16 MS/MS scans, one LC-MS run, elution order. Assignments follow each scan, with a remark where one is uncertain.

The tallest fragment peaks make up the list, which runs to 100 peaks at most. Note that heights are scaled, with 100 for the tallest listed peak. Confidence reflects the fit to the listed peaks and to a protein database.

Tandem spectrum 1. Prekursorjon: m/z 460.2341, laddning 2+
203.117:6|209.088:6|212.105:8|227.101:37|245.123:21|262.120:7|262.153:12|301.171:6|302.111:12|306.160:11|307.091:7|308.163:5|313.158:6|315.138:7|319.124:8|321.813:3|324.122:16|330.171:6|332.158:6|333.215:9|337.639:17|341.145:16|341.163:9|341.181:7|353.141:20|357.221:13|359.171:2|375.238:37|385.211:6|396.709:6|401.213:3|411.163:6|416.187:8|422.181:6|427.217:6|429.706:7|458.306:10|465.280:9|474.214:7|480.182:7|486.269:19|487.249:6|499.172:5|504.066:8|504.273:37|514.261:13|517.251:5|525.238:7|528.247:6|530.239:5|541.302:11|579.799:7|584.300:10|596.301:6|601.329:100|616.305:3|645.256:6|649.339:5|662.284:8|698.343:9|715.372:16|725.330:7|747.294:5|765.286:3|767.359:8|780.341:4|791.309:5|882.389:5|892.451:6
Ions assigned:
262.15,y2
375.24,y3
504.27,y4
601.33,y5
301.17,y5²⁺
715.37,y6
416.19,b4
245.12,y2-NH3
357.22,y3-H2O
486.27,y4-H2O
487.25,y4-NH3
584.30,y5-NH3
698.34,y6-NH3
302.11,b3-NH3
212.11,int NP
227.10,int PE
262.12,int FN
341.15,int NPE
359.17,int FNP
427.22,int PEIS
Assignment: GFNPEISR (prob. 0.99)
Mods: none
Molecular formula: C40H62N12O13
Order not shown by the fragments: G1-F2, S7-R8

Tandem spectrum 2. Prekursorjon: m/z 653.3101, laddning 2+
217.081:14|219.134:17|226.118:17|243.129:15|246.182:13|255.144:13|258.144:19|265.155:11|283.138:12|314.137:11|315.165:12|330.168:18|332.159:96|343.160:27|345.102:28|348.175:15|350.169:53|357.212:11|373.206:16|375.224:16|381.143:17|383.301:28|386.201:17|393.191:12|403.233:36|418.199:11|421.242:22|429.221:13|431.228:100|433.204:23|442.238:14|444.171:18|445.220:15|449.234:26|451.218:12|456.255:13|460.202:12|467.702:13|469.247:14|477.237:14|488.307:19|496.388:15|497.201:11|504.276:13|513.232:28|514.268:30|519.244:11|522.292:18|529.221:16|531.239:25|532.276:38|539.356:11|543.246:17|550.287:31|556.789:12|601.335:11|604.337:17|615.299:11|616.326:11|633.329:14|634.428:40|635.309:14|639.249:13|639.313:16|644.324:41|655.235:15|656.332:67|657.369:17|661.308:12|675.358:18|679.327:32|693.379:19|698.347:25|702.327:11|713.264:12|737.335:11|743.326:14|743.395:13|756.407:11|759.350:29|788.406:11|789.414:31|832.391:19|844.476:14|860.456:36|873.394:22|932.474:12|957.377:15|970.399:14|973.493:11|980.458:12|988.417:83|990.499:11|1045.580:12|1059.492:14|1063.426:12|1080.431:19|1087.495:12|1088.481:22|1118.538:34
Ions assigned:
219.13,y2
460.20,b4
531.24,b5
644.32,b6
759.35,b7
873.39,b8
988.42,b9
1087.50,b10
226.12,b2-H2O
314.14,b3-NH3
513.23,b5-H2O
970.40,b9-H2O
616.33,a6
1059.49,a10
Assignment: DKSEAIDNDVIS (prob. 0.99)
Mods: none
Molecular formula: C53H88N14O24
Order not shown by the fragments: D1-E4, I11-S12

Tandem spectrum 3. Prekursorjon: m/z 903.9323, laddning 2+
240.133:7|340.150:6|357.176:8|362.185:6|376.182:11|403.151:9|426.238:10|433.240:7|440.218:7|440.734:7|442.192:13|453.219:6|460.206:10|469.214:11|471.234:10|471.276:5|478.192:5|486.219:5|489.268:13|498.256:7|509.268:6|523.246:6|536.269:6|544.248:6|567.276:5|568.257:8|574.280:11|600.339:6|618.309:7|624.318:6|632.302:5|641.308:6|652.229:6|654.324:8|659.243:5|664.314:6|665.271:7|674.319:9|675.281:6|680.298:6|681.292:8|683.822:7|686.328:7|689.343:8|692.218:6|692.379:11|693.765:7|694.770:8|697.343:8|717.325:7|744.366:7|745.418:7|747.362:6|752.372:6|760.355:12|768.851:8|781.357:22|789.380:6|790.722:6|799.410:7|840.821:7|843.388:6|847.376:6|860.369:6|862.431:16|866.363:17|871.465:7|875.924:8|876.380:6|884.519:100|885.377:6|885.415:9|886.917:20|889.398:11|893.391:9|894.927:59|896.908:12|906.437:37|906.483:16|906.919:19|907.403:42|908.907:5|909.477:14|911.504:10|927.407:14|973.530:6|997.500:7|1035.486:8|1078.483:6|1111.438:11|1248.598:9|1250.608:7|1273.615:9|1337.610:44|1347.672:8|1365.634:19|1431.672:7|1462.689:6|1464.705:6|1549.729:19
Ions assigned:
376.18,y3
489.27,y4
618.31,y5
689.34,y6
574.28,y10²⁺
1248.60,y11
1347.67,y12
1462.69,y13
1549.73,y14
460.21,b4
1431.67,b13
240.13,b2-H2O
442.19,b4-H2O
894.93,prec-H2O²⁺
Assignment: EKSN[+0.9840]VTETDIAEINDK (prob. 0.95)
Mods: deamidation on N4
Molecular formula: C74H123N19O33
Order not shown by the fragments: E1-K2, E7-I10, N14-K16

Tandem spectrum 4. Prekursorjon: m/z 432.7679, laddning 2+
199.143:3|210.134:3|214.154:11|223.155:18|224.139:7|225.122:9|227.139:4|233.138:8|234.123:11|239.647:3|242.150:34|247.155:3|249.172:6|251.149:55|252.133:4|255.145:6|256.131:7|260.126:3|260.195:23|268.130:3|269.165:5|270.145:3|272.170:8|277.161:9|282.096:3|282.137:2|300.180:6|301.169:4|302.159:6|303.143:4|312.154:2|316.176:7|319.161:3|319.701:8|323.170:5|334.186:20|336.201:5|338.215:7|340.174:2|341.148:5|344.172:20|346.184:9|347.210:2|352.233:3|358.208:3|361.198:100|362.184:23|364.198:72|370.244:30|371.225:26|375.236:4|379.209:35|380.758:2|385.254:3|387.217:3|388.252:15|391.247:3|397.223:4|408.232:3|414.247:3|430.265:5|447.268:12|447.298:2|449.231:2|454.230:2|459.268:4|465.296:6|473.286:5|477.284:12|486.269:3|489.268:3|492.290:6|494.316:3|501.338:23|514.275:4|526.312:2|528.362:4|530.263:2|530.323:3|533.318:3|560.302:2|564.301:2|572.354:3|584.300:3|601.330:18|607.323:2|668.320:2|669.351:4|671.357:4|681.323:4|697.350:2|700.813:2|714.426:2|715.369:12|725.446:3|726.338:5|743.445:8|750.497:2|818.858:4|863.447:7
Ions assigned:
260.20,y2
388.25,y3
501.34,y4
319.70,y5²⁺
227.14,b2
364.20,b3
477.28,b4
370.24,y3-H2O
371.23,y3-NH3
346.18,b3-H2O
459.27,b4-H2O
199.14,a2
336.20,a3
379.21,int HLQ
492.29,int LHLQ
Assignment: [+26.0157]-SLHLQIK (prob. 0.85) or another sequence or form (prob. 0.15)
Mods: an acetaldehyde adduct on the N-terminus
Order not shown by the fragments: S1-L2, I6-K7

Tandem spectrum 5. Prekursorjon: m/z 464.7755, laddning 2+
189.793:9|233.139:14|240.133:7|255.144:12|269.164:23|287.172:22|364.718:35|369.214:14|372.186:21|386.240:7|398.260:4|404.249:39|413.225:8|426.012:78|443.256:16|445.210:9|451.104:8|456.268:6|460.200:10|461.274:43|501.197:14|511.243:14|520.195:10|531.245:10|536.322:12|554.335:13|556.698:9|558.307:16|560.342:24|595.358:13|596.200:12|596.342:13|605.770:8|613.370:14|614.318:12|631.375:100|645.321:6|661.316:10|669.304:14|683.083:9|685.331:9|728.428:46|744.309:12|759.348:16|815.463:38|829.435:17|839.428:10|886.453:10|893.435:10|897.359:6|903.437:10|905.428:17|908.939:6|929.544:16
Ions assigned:
404.25,y4
461.27,y5
560.34,y6
631.38,y7
728.43,y8
364.72,y8²⁺
815.46,y9
369.21,b4
386.24,y4-H2O
443.26,y5-H2O
613.37,y7-H2O
456.27,prec-NH3²⁺
Assignment: ISPAVGSGIK (prob. 0.99)
Mods: none
Molecular formula: C41H73N11O13
Order not shown by the fragments: S7-K10

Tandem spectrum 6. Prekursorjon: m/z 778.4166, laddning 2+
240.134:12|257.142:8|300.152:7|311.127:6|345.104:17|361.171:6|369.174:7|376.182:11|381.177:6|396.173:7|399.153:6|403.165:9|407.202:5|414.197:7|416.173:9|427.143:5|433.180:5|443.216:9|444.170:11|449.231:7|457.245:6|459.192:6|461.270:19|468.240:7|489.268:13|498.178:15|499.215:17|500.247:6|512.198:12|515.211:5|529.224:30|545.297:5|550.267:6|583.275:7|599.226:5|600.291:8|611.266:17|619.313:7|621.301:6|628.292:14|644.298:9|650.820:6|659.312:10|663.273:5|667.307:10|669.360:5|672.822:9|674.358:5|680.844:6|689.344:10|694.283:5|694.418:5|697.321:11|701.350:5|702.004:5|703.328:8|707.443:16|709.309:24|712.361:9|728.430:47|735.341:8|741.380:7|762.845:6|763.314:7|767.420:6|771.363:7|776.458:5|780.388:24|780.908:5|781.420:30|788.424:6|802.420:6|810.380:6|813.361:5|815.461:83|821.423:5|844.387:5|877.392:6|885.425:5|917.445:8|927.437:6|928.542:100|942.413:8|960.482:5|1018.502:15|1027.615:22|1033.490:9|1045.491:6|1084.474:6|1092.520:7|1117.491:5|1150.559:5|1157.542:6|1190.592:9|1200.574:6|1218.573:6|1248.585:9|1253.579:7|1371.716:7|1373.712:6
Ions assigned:
461.27,y5
728.43,y8
815.46,y9
928.54,y10
1027.62,y11
1371.72,y14
300.15,b3
414.20,b4
529.22,b5
628.29,b6
741.38,b7
512.20,b5-NH3
611.27,b6-NH3
345.10,int DND
444.17,int DNDV
Assignment: AIDNDVISPAVGSGIK (prob. 0.99)
Mods: none
Molecular formula: C67H114N18O24
Order not shown by the fragments: A1-I2, P9-V11, G12-K16

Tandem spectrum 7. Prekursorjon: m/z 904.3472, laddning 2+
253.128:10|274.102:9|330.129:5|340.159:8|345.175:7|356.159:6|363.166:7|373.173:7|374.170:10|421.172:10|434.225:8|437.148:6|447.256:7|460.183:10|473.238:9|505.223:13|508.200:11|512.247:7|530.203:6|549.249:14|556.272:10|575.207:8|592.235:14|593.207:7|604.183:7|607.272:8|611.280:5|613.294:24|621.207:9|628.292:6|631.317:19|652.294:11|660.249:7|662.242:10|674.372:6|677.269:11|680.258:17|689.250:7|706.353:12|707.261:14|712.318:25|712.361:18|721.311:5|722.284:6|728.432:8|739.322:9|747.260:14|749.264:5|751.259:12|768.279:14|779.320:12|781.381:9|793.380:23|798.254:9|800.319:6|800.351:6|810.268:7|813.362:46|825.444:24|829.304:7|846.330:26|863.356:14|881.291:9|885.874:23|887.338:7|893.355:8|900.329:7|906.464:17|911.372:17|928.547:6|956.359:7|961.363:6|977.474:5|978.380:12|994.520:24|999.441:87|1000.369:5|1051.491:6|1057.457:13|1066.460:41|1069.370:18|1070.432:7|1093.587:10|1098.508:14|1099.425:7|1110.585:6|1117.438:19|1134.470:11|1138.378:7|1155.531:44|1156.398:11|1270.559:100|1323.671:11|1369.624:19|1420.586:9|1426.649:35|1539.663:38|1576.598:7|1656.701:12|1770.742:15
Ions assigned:
505.22,y5
652.29,y6
739.32,y7
911.37,y9
621.21,b5
768.28,b6
1069.37,b9
1156.40,b10
330.13,y3-NH3
721.31,y7-H2O
893.36,y9-H2O
604.18,b5-NH3
751.26,b6-NH3
1138.38,b10-H2O
Assignment: VC[+57.0215]NSC[+57.0215]FEGDSFGTDVN (prob. 0.90)
Mods: carbamidomethylation on C2 and carbamidomethylation on C5
Molecular formula: C73H106N20O30S2
Order not shown by the fragments: V1-C5, G8-D9, G12-N16

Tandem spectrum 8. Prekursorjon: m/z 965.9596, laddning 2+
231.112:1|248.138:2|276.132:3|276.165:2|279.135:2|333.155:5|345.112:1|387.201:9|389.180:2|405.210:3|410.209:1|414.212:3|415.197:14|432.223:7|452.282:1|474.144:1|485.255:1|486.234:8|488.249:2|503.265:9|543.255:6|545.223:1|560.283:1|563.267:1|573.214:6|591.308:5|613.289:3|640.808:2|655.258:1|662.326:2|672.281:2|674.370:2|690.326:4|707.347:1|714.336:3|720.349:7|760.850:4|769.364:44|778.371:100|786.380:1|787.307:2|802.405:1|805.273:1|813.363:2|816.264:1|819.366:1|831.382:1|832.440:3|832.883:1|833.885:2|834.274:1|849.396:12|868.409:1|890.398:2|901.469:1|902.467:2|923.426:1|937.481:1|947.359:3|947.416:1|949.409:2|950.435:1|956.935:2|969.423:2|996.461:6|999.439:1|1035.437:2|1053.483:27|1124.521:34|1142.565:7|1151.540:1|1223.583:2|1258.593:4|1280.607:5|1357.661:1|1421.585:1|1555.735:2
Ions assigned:
1223.58,y10
714.34,y12²⁺
276.13,b2
333.16,b3
432.22,b4
503.27,b5
560.28,b6
707.35,b7
1151.54,b11
769.36,b14²⁺
414.21,b4-H2O
415.20,b4-NH3
485.26,b5-H2O
486.23,b5-NH3
543.26,b6-NH3
690.33,b7-NH3
819.37,b8-NH3
947.42,b9-H2O
1035.44,b10-NH3
760.85,b14-NH3²⁺
248.14,a2
956.94,prec-NH3²⁺
387.20,int ETR
Assignment: QFGVAGFEESVETRAM[+15.9949]R isolated at M+1 (prob. 0.99)
Mods: oxidation on M16
Molecular formula: C82H128N24O28S
Order not shown by the fragments: Q1-F2, E8-V11, E12-R14, A15-R17

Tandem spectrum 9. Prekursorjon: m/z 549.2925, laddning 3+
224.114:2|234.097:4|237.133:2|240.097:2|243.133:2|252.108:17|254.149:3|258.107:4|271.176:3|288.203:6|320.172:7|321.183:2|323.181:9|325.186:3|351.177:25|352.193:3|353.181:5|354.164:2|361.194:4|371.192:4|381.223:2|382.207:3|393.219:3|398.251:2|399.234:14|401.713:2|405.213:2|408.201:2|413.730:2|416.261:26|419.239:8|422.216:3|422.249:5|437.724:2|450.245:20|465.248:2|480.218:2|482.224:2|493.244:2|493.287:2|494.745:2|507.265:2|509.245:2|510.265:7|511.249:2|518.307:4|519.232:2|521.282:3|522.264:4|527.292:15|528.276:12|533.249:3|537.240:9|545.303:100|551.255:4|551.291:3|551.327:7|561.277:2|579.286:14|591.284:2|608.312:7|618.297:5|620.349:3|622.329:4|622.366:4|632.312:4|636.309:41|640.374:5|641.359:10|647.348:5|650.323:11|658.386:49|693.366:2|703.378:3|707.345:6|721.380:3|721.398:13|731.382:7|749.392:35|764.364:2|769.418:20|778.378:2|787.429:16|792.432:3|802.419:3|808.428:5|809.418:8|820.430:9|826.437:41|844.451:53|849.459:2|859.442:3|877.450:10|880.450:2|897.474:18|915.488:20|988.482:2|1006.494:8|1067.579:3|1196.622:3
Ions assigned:
749.39,y7
820.43,y8
877.45,y9
693.37,b15²⁺
731.38,y7-H2O
802.42,y8-H2O
401.71,y8-H2O²⁺
859.44,y9-H2O
Assignment: GIVPVMATGASARSSNK (prob. 0.25) or another sequence or form (prob. 0.75)

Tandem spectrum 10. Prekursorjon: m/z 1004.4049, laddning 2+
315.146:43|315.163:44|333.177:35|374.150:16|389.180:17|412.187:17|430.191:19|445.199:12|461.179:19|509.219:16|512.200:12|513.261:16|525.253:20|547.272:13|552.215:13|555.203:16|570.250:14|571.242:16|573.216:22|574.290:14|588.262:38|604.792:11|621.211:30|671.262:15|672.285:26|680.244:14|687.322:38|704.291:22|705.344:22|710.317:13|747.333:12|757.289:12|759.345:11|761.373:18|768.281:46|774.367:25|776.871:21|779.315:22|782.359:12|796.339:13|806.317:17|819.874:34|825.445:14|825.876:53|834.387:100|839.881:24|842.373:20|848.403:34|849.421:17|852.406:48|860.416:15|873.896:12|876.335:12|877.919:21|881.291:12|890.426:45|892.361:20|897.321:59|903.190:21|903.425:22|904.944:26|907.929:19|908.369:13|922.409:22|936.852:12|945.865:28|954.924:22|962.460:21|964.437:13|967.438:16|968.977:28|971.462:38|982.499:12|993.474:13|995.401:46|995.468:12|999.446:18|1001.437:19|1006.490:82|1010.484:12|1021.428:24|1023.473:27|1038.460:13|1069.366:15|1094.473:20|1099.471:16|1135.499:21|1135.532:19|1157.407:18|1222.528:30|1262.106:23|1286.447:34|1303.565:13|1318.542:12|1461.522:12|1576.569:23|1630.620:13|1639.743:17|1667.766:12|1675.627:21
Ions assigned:
333.18,y3
547.27,y5
705.34,y7
852.41,y8
374.15,b3
461.18,b4
621.21,b5
768.28,b6
897.32,b7
1069.37,b9
1461.52,b13
1576.57,b14
1675.63,b15
315.16,y3-H2O
687.32,y7-H2O
834.39,y8-H2O
922.41,y9-NH3
1094.47,y11-NH3
1222.53,y12-H2O
1286.45,b11-NH3
995.40,prec-H2O²⁺
430.19,int TDVN
Assignment: VC[+57.0215]NSC[+57.0215]FEGDSFGTDVNTV (prob. 0.99)
Mods: carbamidomethylation on C2 and carbamidomethylation on C5
Molecular formula: C82H122N22O33S2
Order not shown by the fragments: V1-N3, G8-D9, G12-T13, N16-V18

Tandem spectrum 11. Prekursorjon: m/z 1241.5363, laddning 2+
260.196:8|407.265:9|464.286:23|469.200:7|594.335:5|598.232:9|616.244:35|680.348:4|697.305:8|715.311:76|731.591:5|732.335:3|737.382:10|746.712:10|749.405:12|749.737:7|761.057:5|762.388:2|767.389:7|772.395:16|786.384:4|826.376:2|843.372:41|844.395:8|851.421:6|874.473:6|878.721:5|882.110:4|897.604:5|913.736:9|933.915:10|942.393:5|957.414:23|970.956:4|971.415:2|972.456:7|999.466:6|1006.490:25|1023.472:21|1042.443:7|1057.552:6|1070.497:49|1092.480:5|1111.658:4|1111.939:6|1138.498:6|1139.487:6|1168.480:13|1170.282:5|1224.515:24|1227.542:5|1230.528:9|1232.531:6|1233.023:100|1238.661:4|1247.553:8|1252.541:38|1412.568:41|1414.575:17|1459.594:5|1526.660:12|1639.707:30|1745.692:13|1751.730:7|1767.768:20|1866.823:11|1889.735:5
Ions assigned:
260.20,y2
407.27,y3
464.29,y4
737.38,y7
851.42,y8
1023.47,y10
1138.50,y11
1252.54,y12
1412.57,y13
1639.71,y15
1767.77,y16
1866.82,y17
933.92,y17²⁺
616.24,b5
715.31,b6
843.37,b7
957.41,b8
1070.50,b9
1230.53,b10
1459.59,b12
1745.69,b15
1889.74,b17
598.23,b5-H2O
697.31,b6-H2O
1232.53,prec-H2O²⁺
1233.02,prec-NH3²⁺
Assignment: [+42.0106]-LDESEVQNLC[+57.0215]NDGDNGSEGFIK (prob. 0.90)
Mods: acetylation on the N-terminus and carbamidomethylation on C10
Molecular formula: C101H156N28O43S
Source protein: Kinetochore-associated protein KNL-2 homolog (KNL2, F4KCE9)
Order not shown by the fragments: L1-E5, G13-D14, G16-S17, I21-K22

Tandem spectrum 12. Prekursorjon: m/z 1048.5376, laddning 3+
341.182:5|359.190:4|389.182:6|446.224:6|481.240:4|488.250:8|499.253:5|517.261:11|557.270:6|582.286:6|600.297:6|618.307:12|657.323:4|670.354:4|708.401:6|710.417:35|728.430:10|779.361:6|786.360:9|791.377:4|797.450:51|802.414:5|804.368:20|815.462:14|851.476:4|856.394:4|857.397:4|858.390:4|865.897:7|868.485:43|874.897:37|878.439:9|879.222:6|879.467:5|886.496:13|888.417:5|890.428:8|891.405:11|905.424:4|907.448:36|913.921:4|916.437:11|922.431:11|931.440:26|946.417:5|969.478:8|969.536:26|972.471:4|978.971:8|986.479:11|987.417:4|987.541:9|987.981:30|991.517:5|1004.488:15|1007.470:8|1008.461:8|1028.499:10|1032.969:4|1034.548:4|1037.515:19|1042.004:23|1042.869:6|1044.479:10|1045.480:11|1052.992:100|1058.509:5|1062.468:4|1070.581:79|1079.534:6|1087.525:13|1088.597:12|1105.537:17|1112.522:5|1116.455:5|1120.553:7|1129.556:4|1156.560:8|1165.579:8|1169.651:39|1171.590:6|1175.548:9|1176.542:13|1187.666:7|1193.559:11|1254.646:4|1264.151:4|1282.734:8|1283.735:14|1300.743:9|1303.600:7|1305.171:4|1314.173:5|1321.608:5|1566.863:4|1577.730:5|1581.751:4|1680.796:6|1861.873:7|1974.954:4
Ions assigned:
710.42,y6
797.45,y7
868.49,y8
969.54,y9
1070.58,y10
1169.65,y11
1282.73,y12
1314.17,y25²⁺
359.19,b4
446.22,b5
517.26,b6
618.31,b7
804.37,b9
891.41,b10
1004.49,b11
1105.54,b12
1321.61,b14
1577.73,b16
1861.87,b19
1974.95,b20
1254.65,y24-H2O²⁺
1305.17,y25-H2O²⁺
341.18,b4-H2O
499.25,b6-H2O
600.30,b7-H2O
657.32,b8-H2O
786.36,b9-H2O
986.48,b11-H2O
1087.53,b12-H2O
1303.60,b14-H2O
1042.87,prec-NH3³⁺
Assignment: VTSASATGESLTSEQQNGLLVTTASP[+15.9949]HSLLK (prob. 0.25) or VTSASATGESLTSEQQNGLLVTTASPH[+15.9949]SLLK (prob. 0.15) or another sequence or form (prob. 0.60)
Too few site-determining ions to place the modification firmly.

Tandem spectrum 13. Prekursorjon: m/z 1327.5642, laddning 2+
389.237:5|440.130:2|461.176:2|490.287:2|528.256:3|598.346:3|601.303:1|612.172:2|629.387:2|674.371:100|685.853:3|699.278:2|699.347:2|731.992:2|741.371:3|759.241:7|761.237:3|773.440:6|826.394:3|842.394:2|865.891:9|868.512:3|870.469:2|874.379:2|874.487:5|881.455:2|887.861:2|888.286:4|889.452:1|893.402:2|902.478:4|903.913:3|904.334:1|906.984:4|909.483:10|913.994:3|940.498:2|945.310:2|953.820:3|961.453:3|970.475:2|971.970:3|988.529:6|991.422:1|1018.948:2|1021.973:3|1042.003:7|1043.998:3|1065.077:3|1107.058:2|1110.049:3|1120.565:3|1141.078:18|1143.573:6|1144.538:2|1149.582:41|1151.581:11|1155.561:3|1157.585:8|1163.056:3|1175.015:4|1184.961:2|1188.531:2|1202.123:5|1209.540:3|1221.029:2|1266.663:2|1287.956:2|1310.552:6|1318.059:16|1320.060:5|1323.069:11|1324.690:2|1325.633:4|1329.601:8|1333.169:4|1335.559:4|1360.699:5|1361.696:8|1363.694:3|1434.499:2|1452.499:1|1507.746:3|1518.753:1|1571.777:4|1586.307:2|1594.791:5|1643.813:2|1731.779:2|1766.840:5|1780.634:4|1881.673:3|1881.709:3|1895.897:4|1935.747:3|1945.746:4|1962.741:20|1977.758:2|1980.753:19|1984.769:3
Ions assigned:
389.24,y3
490.29,y4
674.37,y6
773.44,y7
874.49,y8
988.53,y9
1360.70,y13
1507.75,y14
1594.79,y15
1766.84,y17
1895.90,y18
1021.97,y19²⁺
461.18,b4
612.17,b5
759.24,b6
888.29,b7
945.31,b8
1452.50,b13
1780.63,b16
1881.67,b17
1980.75,b18
1434.50,b13-H2O
1962.74,b18-H2O
1361.70,y13 isotope
Assignment: VC[+57.0215]NSC[+47.9847]FEGDSFGTDVNTVPSTIEK (prob. 0.90)
Mods: carbamidomethylation on C2 and trioxidation on C5
Molecular formula: C109H168N28O45S2
Order not shown by the fragments: V1-S4, G12-T13, D14-V15, P19-S20, I22-K24

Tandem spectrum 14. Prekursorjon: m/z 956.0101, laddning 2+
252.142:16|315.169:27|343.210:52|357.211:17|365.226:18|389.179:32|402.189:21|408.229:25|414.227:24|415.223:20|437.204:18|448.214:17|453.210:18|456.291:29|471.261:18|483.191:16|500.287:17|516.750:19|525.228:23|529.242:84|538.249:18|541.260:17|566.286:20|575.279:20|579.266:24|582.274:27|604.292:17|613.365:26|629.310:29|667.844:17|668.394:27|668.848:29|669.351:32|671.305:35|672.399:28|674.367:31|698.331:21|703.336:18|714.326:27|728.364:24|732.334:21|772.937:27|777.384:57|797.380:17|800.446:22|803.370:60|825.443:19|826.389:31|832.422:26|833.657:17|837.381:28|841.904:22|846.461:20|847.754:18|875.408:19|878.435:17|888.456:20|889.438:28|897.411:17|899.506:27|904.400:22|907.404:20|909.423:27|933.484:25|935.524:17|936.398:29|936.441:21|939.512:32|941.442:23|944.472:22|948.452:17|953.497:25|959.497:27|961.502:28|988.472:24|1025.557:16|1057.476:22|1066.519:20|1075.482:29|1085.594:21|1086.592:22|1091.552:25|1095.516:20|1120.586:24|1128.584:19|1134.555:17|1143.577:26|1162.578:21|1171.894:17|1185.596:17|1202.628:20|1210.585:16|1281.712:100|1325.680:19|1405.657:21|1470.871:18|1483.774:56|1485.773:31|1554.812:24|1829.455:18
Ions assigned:
343.21,y3
456.29,y4
800.45,y7
899.51,y8
1085.59,y9
1281.71,y11
1483.77,y13
1554.81,y14
357.21,b4
825.44,y15-H2O²⁺
1086.59,y9 isotope
Assignment: AATLASDPVWVMNVIPAR (prob. 0.90)
Mods: none
Molecular formula: C86H139N23O24S
Source protein: Probable pectin methyltransferase QUA3 (QUA3, Q93W95)
Order not shown by the fragments: A1-L4, S6-D7, P8-V9, M12-V14, P16-R18

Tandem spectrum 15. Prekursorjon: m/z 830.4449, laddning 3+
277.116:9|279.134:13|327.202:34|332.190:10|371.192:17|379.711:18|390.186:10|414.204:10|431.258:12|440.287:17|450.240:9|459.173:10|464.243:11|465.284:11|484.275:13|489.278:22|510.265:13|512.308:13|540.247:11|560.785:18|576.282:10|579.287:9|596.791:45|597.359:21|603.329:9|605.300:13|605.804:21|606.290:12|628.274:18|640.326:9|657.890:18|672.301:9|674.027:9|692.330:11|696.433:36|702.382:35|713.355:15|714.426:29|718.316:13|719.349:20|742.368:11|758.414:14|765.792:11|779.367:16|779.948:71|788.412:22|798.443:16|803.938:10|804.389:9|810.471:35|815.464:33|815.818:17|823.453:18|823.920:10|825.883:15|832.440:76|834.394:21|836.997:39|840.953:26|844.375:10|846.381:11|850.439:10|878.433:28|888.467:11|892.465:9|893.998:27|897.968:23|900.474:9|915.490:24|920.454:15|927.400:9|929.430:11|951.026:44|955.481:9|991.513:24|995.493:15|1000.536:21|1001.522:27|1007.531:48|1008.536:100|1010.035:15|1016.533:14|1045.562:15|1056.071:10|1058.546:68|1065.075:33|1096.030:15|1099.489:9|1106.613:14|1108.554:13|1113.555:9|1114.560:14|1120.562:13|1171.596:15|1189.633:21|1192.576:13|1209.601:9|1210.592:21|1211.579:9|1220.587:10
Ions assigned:
878.43,y8
991.51,y9
1120.56,y10
560.79,y10²⁺
1065.08,y19²⁺
702.38,b6
815.46,b7
1056.07,b18²⁺
1171.60,b21²⁺
798.44,b7-NH3
Assignment: MDLTKLLPLTLEELQDEKSSGK isolated at M+1 (prob. 0.45) or another sequence or form (prob. 0.55)

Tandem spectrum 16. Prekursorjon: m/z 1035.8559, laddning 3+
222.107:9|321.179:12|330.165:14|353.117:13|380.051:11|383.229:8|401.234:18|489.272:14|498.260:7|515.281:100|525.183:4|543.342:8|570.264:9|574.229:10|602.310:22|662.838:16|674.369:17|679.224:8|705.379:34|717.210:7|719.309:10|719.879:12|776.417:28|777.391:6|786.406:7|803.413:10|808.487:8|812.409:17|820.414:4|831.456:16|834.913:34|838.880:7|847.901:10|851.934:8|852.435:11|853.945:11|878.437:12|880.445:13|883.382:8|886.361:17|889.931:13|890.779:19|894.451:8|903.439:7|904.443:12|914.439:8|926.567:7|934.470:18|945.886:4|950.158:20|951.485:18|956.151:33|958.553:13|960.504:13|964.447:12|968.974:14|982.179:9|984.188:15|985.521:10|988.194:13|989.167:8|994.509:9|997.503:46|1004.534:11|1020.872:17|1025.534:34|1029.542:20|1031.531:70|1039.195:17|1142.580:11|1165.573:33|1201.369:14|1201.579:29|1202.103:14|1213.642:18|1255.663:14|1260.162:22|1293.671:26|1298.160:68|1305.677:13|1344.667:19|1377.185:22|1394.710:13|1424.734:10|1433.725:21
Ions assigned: no assignments
Assignment: not identified

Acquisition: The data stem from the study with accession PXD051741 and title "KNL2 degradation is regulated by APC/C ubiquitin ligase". The sample was obtained from Arabidopsis thaliana. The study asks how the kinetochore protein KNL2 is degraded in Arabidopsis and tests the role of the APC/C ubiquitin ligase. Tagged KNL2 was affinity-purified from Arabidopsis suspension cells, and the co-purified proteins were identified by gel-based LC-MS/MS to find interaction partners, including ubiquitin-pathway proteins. The sample: extract: IgG bead affinity purification, in-gel tryptic digest. Proteins were subjected to digestion with trypsin. Instrument for these spectra: maXis.